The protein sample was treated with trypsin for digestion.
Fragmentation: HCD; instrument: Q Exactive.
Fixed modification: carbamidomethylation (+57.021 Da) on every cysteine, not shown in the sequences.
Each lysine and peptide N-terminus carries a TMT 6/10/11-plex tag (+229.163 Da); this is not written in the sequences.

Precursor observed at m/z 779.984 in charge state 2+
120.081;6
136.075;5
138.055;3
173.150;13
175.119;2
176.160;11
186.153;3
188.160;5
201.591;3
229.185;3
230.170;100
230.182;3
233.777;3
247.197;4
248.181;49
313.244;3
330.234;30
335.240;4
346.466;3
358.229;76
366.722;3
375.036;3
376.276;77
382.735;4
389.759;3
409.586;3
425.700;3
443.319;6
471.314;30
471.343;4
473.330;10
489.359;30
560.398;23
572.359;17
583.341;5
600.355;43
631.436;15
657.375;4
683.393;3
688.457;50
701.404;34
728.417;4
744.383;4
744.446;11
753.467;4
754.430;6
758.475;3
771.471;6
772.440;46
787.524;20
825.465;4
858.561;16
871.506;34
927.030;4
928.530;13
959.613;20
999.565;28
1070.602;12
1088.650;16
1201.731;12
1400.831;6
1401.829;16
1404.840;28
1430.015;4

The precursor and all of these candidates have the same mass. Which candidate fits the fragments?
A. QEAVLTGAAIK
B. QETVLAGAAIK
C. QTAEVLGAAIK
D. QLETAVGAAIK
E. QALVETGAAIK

QLETAVGAAIK, option D. Ion matches (b and y): 12 for A, 11 for B, 11 for C, 19 for D and 11 for E.

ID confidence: 99%
Peak annotations:
- 230.170: whole tag
- 376.276: y1
- 358.229: b1
- 688.457: y5
- 772.440: b5
- 600.355: b3
- 701.404: b4
- 871.506: b6
- 330.234: a1
- 489.359: y2
- 471.314: b2
- 999.565: b8
- 560.398: y3
- 787.524: y6
- 959.613: y8
- 572.359: a3
- 1088.650: y9
- 858.561: y7
- 631.436: y4
- 928.530: b7
- 1201.731: y10
- 1070.602: b9
- 744.446: a5
- 771.471: precursor-NH3^2
- 754.430: b5-H2O
- 443.319: a2
- 683.393: b4-H2O